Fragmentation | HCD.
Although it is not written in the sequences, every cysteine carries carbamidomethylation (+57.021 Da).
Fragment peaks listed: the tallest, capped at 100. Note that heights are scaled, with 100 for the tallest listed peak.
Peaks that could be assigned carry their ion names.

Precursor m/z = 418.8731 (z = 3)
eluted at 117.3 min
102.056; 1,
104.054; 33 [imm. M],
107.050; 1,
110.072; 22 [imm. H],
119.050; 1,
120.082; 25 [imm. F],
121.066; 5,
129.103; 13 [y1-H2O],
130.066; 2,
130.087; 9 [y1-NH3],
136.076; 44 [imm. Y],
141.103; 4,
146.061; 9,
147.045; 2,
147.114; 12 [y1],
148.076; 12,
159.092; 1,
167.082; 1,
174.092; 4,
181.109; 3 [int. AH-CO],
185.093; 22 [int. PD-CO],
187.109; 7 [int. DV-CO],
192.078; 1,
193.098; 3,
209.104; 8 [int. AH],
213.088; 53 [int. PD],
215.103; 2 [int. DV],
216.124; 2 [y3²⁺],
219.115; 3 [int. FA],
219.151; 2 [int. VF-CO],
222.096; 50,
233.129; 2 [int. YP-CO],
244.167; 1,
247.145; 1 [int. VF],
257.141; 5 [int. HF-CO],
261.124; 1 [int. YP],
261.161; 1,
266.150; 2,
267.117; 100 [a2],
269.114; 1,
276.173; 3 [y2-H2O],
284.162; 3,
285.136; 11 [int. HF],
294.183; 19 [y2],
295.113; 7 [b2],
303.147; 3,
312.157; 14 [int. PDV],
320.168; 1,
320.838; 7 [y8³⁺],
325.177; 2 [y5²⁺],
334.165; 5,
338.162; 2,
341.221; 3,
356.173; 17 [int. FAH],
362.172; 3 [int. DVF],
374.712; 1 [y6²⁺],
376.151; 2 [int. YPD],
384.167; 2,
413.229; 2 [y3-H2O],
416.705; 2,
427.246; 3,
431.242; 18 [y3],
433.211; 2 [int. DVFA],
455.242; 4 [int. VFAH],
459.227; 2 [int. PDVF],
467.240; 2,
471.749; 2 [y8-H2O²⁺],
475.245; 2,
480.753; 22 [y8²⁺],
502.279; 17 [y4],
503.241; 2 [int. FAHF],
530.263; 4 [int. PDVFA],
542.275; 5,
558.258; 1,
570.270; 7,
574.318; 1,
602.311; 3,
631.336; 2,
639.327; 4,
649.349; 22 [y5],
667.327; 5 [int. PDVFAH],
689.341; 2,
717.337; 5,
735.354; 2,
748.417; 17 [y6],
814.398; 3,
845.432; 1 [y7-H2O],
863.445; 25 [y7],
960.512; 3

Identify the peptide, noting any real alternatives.
  MYPDVFAHFK, probability 99%